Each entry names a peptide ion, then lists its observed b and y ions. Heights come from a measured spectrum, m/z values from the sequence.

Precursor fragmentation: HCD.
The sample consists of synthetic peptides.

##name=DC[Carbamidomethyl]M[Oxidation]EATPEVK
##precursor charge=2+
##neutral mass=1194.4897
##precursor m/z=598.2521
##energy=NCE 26
mass	INTENSITY	assignment
147.113	18	y1
246.181	26	y2
276.065	50	b2
375.224	4	y3
423.100	21	b3
460.723	26	y8++
472.277	100	y4
540.739	31	y9++
552.143	19	b4
573.324	45	y5
623.180	16	b5
644.361	49	y6
724.228	24	b6
773.404	59	y7
920.439	68	y8
950.323	3	b8
1049.391	5	b9

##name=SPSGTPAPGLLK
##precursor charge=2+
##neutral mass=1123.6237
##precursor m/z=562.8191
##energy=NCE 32
mass	INTENSITY	assignment
147.113	10	y1
185.092	40	b2
260.197	9	y2
272.124	9	b3
329.146	7	b4
348.226	9	y7++
398.750	1	y8++
430.193	17	b5
519.303	23	y11++
527.355	66	y5
598.283	2	b7
598.392	7	y6
695.445	100	y7
752.357	2	b9
796.493	10	y8
853.514	23	y9
865.441	2	b10
940.546	39	y10
978.525	1	b11

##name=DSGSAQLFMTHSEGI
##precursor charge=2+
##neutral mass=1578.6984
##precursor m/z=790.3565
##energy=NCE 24
mass	INTENSITY	assignment
132.102	6	y1
189.123	14	y2
203.066	6	b2
347.120	21	b4
405.198	5	y4
418.157	19	b5
542.257	27	y5
546.215	30	b6
581.782	5	y10++
643.305	33	y6
659.299	48	b7
689.327	12	y13++
696.298	16	b13++
724.809	17	b14++
774.345	57	y7
806.368	19	b8
921.413	100	y8
937.408	6	b9
1034.498	63	y9
1162.556	36	y10
1233.593	19	y11
1391.590	3	b13

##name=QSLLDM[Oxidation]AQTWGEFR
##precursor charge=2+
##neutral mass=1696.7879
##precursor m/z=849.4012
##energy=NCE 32
mass	INTENSITY	assignment
175.119	26	y1
216.098	52	b2
322.187	71	y2
329.182	69	b3
442.266	7	b4
451.230	13	y3
508.251	79	y4
557.293	2	b5
694.331	71	y5
741.856	2	y12++
775.365	2	b7
795.378	100	y6
903.424	2	b8
923.437	74	y7
994.474	92	y8
1004.472	3	b9
1141.510	40	y9
1256.536	73	y10
1369.620	34	y11
1482.705	10	y12
1569.737	3	y13

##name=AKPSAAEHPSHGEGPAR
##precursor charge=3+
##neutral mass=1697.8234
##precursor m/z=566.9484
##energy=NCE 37
mass	INTENSITY	assignment
175.119	5	y1
200.139	12	b2
362.180	13	y7++
400.230	20	y4
405.696	5	y8++
454.223	13	y9++
522.752	13	y10++
529.273	2	y5
586.294	19	y6
587.273	4	y11++
622.792	6	y12++
658.311	16	y13++
701.827	26	y14++
723.353	12	y7
750.353	30	y15++
810.385	12	y8
907.438	100	y9
1044.497	15	y10
1173.540	6	y11
1244.577	4	y12

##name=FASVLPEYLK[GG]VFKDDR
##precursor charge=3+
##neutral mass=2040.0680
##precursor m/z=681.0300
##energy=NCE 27
mass	INTENSITY	assignment
175.119	4	y1
219.113	13	b2
290.146	8	y2
306.145	6	b3
405.173	2	y3
405.213	2	b4
518.297	3	b5
533.268	2	y4
649.349	6	y9++
680.336	12	y5
713.870	2	y10++
744.393	1	b7
762.396	100	y11++
779.405	3	y6
818.938	40	y12++
868.473	8	y13++
876.472	1	b14++
907.456	1	b8
911.989	40	y14++
947.507	11	y15++
1021.543	3	y7
1134.627	1	y8
1297.690	1	y9
1523.785	2	y11

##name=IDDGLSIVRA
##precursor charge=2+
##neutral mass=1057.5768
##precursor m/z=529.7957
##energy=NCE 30
mass	INTENSITY	assignment
229.118	39	b2
246.156	10	y2
344.145	14	b3
345.224	14	y3
401.167	20	b4
458.309	20	y4
485.272	3	b9++
514.251	3	b5
545.341	100	y5
658.425	15	y6
715.446	43	y7
830.473	85	y8
945.500	84	y9

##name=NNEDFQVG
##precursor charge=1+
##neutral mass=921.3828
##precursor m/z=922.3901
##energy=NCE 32
mass	INTENSITY	assignment
229.093	100	b2
303.166	8	y3
358.136	56	b3
473.163	79	b4
620.231	38	b5
748.290	13	b6
847.358	9	b7